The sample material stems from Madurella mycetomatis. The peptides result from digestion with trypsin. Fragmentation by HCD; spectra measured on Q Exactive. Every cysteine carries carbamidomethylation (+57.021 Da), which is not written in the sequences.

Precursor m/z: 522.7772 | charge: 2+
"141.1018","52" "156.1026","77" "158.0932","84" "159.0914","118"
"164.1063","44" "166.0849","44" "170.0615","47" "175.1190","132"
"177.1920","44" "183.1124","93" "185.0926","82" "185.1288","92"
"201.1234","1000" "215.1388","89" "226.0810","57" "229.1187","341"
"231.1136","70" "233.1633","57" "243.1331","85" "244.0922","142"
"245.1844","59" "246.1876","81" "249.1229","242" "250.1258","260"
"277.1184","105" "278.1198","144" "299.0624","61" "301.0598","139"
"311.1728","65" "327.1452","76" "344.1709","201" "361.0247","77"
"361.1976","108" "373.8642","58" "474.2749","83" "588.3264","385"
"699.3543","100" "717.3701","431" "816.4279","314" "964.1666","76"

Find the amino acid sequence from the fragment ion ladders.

The precursor appears at m/z 522.7772 with charge 2+; its neutral mass is 1043.540 Da.

Reading the y ions from the C-terminus, with water plus a proton (19.018) as the start:
y1 175.1190: +156.1012 = R
y2 361.1976: +186.0786 = W
y3 474.2749: +113.0773 = L/I
y4 588.3264: +114.0515 = N
y5 717.3701: +129.0437 = E
y6 816.4279: +99.0578 = V
The last y ion falls 228.12 short of MH+, which corresponds to a gap that could be D + L/I, or E + V

Partial sequence: [228.12]VENLWR. L = Leu or Ile.

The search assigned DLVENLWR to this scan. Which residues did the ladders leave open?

228.12 Da is DL, whose residues add up to 228.111.
Calculated mass 1043.540 Da; observed 1043.540 Da.

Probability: 99%
Assignments:
y1 175.1190
y2 361.1976
y3 474.2749
y4 588.3264
y5 717.3701
y6 816.4279
b2 229.1187
y1-NH3 158.0932
y2-NH3 344.1709
y5-H2O 699.3543
a2 201.1234
internal EN-H2O 226.0810
internal EN 244.0922
Imm-W 159.0914